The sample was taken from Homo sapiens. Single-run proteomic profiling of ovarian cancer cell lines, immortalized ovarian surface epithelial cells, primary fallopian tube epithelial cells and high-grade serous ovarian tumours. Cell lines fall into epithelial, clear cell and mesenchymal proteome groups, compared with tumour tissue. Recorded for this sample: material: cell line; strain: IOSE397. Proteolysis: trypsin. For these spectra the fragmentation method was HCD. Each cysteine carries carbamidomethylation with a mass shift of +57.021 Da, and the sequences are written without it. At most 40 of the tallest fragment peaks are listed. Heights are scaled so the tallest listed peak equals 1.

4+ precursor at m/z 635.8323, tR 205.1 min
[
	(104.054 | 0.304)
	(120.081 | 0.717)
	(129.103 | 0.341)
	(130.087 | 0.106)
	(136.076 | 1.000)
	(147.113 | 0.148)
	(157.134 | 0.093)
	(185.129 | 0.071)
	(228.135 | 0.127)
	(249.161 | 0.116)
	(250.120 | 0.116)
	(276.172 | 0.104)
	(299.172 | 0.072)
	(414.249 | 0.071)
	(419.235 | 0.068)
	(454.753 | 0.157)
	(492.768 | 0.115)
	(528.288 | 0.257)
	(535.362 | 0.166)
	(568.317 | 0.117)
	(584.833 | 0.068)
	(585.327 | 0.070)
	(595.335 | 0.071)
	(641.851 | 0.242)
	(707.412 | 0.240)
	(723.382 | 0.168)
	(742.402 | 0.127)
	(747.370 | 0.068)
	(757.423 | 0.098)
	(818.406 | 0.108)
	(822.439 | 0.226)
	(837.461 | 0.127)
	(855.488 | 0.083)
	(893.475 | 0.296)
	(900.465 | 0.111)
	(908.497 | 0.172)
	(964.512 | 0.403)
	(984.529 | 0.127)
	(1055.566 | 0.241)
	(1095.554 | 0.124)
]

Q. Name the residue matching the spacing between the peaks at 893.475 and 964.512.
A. The gap comes to 71.037. The residue that fits is alanine (A), residue mass 71.037.

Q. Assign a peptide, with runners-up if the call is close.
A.
1. FPNRLNLEAINYMAADGDFKIK - 0.99

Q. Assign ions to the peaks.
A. 136.08 is imm. Y, 120.08 is imm. F, 964.51 is y9, 129.10 is y1-H2O, 104.05 is imm. M, 893.48 is y8, 528.29 is b9++, 641.85 is b11++, 1055.57 is b9, 707.41 is y6, 822.44 is y7, 723.38 is b12++, 535.36 is y4, 147.11 is y1, 742.40 is b6, 228.14 is internal LN, 984.53 is b8, 1095.55 is y10, 492.77 is b8++, 130.09 is y1-NH3, 276.17 is internal FK, 157.13 is internal AI-CO, 855.49 is b7, 299.17 is internal AIN, 185.13 is internal AI, 595.34 is internal PNRLN, 584.83 is b10++

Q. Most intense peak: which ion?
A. Peak m/z 136.076 -> imm. Y: the immonium ion of tyrosine.

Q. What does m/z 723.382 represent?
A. The peak at m/z 723.382 belongs to b12++, i.e. the first 12 residues (FPNRLNLEAINY), charge 2+.

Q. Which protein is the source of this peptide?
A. Galectin-1 (LGALS1, P09382), residues 109 to 130.